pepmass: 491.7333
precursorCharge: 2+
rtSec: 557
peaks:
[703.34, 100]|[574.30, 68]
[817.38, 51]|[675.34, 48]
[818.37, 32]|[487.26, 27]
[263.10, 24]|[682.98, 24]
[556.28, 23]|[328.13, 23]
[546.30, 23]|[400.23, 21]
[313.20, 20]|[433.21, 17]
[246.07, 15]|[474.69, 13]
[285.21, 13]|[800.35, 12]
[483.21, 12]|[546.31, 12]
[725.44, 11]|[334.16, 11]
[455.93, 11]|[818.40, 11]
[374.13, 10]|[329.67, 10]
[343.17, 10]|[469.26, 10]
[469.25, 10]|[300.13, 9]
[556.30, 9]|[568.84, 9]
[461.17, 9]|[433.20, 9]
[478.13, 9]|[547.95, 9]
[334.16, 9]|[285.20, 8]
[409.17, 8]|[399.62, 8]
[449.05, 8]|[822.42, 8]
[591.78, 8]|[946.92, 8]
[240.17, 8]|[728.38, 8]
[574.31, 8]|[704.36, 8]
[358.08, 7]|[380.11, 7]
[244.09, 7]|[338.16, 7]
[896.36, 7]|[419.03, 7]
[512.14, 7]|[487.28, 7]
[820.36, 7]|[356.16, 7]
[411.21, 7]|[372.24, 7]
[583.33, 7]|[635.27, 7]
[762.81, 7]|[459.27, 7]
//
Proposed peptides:
  RGVSSSENF	confident
Formula: C40H63N13O16 | Monoisotopic mass: 981.4516 Da | Intensity explained: 50% | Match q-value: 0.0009 | From protein: Sodium- and chloride-dependent betaine transporter (Slc6a12, P31651) | Protein's organism: Mus musculus | Observed mass: 981.452 Da | Order not fixed by the main ion series: R1-V3
Matched peaks:
* 409.17 = y3
* 313.20 = b3
* 400.23 = b4
* 487.26 = b5
* 574.30 = b6
* 703.34 = b7
* 817.38 = b8
* 263.10 = y2-NH3
* 469.25 = b5-H2O
* 556.28 = b6-H2O
* 343.17 = b7-H2O++
* 800.35 = b8-NH3
* 285.21 = a3
* 372.24 = a4
* 459.27 = a5
* 546.30 = a6
* 675.34 = a7

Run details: Species: Mus musculus. Experimental condition: material: plasma; extract: endogenous peptide extract. The workflow contained no protease digestion step. MS used: timsTOF HT.